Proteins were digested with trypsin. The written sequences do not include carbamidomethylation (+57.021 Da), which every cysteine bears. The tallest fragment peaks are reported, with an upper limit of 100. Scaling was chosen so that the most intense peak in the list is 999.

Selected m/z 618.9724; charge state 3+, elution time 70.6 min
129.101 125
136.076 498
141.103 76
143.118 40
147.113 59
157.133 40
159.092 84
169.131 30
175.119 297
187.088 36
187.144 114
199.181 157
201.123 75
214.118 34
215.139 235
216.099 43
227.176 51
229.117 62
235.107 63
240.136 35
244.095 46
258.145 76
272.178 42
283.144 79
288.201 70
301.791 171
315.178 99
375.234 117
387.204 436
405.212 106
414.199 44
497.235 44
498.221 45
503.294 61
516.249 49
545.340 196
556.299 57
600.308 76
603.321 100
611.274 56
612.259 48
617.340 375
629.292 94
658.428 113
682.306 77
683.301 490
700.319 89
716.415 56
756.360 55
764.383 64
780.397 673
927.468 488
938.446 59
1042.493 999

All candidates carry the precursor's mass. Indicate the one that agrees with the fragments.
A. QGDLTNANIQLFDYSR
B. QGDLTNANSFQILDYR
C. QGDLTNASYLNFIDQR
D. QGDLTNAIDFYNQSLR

Which one? D, QGDLTNAIDFYNQSLR. How many b and y ions match? 5 for A, 4 for B, 4 for C and 11 for D.

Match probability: 99%
What each peak is: {"175.119": "y1", "288.201": "y2", "375.234": "y3", "503.294": "y4", "617.340": "y5", "780.397": "y6", "927.468": "y7", "1042.493": "y8", "414.199": "b4", "629.292": "b6", "700.319": "b7", "600.308": "y5-NH3", "497.235": "b5-H2O", "498.221": "b5-NH3", "611.274": "b6-H2O", "612.259": "b6-NH3", "682.306": "b7-H2O", "683.301": "b7-NH3", "187.144": "internal-LT-CO", "201.123": "internal-SL", "215.139": "internal-LT", "216.099": "internal-TN", "229.117": "internal-DL", "136.076": "Y immonium"}